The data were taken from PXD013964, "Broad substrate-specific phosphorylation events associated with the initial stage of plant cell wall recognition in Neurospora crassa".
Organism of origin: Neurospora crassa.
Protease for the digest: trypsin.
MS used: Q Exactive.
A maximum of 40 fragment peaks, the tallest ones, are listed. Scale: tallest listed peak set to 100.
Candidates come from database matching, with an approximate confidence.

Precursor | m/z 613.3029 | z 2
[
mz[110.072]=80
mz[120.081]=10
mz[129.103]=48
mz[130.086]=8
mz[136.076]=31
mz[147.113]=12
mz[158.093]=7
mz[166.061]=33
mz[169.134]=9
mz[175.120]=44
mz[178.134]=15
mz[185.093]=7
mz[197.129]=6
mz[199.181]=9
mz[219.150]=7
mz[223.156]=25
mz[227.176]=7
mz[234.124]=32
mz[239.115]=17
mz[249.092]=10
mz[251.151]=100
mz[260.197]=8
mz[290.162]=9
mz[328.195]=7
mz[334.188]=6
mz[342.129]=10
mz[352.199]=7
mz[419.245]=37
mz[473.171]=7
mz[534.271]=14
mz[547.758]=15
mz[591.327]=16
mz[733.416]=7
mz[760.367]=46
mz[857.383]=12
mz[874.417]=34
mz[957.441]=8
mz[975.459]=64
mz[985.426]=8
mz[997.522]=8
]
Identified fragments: y1 at 175.120, y3 at 419.245, y4 at 534.271, y6 at 760.367, y7 at 874.417, y8 at 975.459, b2 at 251.151, b3 at 352.199, y1-17 at 158.093, y7-17 at 857.383, y8-18 at 957.441, y9-18^2+ at 547.758, b3-18 at 334.188, a2 at 223.156, int HT at 239.115, int PED at 342.129, int PEDM at 473.171, imm H at 110.072
Ranking:
1. LHTNPEDMIR - confident, 99%
Calculated monoisotopic mass: 1224.5921 Da
Precursor mass error: -0.7 ppm
Share of listed intensity explained: 63%
Backbone bonds with an ion: 6 of 9
Source protein: Branched-chain-amino-acid aminotransferase (NCU04292, Q1K779)
Organism: Neurospora crassa
Order taken from the database: L1-H2, P5-E6, M8-I9